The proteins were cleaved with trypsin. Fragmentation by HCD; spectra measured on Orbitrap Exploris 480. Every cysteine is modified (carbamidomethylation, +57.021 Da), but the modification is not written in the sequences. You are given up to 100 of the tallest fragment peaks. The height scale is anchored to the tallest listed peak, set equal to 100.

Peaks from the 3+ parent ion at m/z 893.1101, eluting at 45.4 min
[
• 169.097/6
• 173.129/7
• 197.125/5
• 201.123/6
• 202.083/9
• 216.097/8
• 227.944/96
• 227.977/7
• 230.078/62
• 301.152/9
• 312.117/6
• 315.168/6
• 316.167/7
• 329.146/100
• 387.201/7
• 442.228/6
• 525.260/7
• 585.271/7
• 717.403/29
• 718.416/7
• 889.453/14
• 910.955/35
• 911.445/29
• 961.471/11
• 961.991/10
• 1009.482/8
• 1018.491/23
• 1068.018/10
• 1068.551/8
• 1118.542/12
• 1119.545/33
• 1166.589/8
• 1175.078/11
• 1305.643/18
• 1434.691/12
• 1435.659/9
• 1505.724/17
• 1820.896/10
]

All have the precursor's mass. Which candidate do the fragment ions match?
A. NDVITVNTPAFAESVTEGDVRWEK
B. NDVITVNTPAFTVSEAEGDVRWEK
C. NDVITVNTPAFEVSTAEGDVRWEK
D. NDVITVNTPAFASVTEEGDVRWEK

A fits best.

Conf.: near certain
Labelled peaks: int PA at 169.097, int TV-CO at 173.129, int TV at 201.123, a2 at 202.083, int NT at 216.097, b2 at 230.078, a3 at 301.152, b3-NH3 at 312.117, int TVN at 315.168, int PAF at 316.167, b3 at 329.146, int PAFA at 387.201, b4 at 442.228, b5-H2O at 525.260, y5 at 717.403, y7 at 889.453, y16 2+ at 910.955, y17 2+ at 961.471, y18-H2O 2+ at 1009.482, y8 at 1018.491, y19 2+ at 1068.018, y20 2+ at 1118.542, y9 at 1119.545, y21-NH3 2+ at 1166.589, y21 2+ at 1175.078, y11 at 1305.643, y12 at 1434.691, y13 at 1505.724, y16 at 1820.896